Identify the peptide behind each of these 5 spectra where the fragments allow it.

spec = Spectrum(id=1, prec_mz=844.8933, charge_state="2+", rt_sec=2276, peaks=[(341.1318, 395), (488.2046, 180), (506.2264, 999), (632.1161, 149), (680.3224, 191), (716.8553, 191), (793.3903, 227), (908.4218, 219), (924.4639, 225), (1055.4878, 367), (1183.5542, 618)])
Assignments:
y5-H2O: 488.2046
y5: 506.2264
b6: 680.3224
b7: 793.3903
b8: 908.4218
b9: 1055.4878
b10: 1183.5542
Call: VC[Carbamidomethyl]PSHVLDFQPGDAF [0.90]
Molecular formula: C76H109N19O23S; Error: +3.3 ppm; Bonds covered: 5 of 14; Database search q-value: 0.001; Measured neutral mass: 1687.772 Da

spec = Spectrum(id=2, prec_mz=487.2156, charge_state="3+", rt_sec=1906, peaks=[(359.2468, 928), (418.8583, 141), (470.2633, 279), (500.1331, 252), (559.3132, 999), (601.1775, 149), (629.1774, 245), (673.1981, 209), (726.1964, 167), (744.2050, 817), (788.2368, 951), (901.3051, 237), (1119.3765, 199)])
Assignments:
y4-H2O: 470.2633
y5: 559.3132
b6: 673.1981
b7: 788.2368
b8: 901.3051
Call: AAM[Oxidation]TEEDLAELAR, carrying an aluminium ion in place of three protons (+23.958 Da) at an undetermined site [0.40]
Measured neutral mass: 1458.625 Da

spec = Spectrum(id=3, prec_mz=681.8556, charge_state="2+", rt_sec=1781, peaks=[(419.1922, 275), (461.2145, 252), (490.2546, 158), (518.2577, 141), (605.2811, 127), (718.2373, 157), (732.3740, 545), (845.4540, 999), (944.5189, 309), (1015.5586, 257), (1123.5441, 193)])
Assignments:
b4: 419.1922
y5: 461.2145
b5: 518.2577
y8: 732.3740
y9: 845.4540
y10: 944.5189
y11: 1015.5586
Call: LSM[Oxidation]AVIGTIN[Deamidated]GGGR [0.80]
Measured neutral mass: 1361.697 Da

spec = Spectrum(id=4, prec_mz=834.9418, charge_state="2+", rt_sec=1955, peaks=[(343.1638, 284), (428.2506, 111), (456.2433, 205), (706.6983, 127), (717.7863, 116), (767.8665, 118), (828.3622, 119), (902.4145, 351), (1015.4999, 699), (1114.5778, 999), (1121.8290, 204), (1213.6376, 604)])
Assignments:
b3: 343.1638
a4: 428.2506
b4: 456.2433
y8-NH3: 828.3622
y9: 902.4145
y10: 1015.4999
y11: 1114.5778
y12: 1213.6376
Call: VENIVVIGH[Oxidation]SAC[Carbamidomethyl]GGIK [0.35]
Measured neutral mass: 1667.869 Da

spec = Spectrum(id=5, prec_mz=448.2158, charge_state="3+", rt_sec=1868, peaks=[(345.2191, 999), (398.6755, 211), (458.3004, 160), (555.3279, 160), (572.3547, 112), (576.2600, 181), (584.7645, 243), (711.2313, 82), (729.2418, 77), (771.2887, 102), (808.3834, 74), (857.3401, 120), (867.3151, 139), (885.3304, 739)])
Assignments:
y3: 345.2191
y4: 458.3004
y5-NH3: 555.3279
y5: 572.3547
y10-H2O++: 584.7645
b7: 771.2887
y7: 808.3834
b8-H2O: 867.3151
b8: 885.3304
Call: GVYSQPDNILGR plus an aluminium ion in place of three protons (+23.958 Da), site not determined [0.40]
Measured neutral mass: 1341.626 Da

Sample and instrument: organism=Arabidopsis thaliana. Thylakoids pelleted from leaf homogenate; plastoglobules released by sonication and floated on sucrose, lyophilized; SDS-PAGE, lanes cut into 7 or 9 slices, in-gel trypsin digestion; label-free nano-LC-MS/MS on Q Exactive. The proteins were cleaved with trypsin. The instrument used was Q Exactive.